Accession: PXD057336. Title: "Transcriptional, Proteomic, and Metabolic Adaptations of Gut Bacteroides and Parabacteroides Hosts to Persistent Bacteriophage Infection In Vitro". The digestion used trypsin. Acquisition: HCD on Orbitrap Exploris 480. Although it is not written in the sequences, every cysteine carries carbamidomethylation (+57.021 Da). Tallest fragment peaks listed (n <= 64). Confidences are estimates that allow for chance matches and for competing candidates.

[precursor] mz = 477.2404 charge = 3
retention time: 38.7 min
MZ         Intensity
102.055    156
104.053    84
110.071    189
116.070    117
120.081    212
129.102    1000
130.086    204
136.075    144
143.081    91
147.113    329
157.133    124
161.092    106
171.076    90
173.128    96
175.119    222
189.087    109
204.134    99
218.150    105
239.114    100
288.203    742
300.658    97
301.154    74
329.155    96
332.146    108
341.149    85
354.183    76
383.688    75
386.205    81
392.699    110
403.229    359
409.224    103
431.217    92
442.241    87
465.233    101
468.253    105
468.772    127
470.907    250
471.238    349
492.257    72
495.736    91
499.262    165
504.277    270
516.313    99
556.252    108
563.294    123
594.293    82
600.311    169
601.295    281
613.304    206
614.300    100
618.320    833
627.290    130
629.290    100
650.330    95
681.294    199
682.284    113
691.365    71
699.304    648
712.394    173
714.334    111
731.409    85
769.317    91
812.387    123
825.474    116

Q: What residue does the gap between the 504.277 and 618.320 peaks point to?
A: It works out to 114.043, which fits asparagine (N) (residue mass 114.043).

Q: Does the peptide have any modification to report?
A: No, none to report.

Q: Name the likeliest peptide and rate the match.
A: STTHNTGINTDLR 99%

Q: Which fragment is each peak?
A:
110.071	H immonium
161.092	a2
171.076	b2-H2O
175.119	y1
189.087	b2
239.114	internal-TH
288.203	y2
300.658	y5-H2O++
301.154	y5-NH3++
341.149	b7-H2O++
386.205	y3-NH3
403.229	y3
471.238	prec-H2O+++
504.277	y4
600.311	y5-H2O
601.295	y5-NH3
618.320	y5
681.294	b7-H2O
682.284	b7-NH3
699.304	b7
731.409	y6
812.387	b8
Probable co-eluting peptide: RGDIGNTSAM[Oxidation]YAR, 3+, precursor 476.56. Ions: b3 329.155, b4 442.241, b5 499.262, y4 556.252, b6 613.304, y5 627.290